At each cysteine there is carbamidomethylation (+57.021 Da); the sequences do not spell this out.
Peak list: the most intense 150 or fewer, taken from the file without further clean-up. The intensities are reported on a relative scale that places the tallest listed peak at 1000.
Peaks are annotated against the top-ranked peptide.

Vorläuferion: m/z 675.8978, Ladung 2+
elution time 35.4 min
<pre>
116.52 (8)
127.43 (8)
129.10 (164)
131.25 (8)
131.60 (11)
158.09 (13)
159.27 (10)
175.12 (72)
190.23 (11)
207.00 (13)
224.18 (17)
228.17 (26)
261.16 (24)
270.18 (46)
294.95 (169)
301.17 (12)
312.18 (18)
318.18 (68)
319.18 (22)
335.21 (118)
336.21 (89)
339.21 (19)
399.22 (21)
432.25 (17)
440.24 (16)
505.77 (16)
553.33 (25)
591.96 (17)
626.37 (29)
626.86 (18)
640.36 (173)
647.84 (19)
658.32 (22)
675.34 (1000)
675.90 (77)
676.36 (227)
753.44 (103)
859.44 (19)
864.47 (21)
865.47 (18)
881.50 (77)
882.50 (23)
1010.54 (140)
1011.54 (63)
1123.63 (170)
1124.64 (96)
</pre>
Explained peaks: 175.12: y1, 312.18: y2, 440.24: y3, 553.33: y4, 640.36: y5, 753.44: y6, 881.50: y7, 1010.54: y8, 1123.63: y9, 626.37: y10 2+, 228.17: b2, 158.09: y1-NH3, 864.47: y7-NH3, 432.25: y7-H2O 2+, 675.90: precursor 2+, 865.47: y7-NH3 iso1, 882.50: y7 iso1, 1011.54: y8 iso1
Call: VKLEQLSLQHR
P(correct): 99%
Formula: C59H103N19O17
Calculated mass: 1349.7779 Da
From protein: Dynein regulatory complex subunit 2 (CCDC65, Q8IXS2)
Position in protein: 411-421
Precursor neutral mass: 1349.781 Da
Residues the ladder does not order: none

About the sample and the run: The sample originates from Homo sapiens. For digestion, trypsin was used. These are HCD spectra.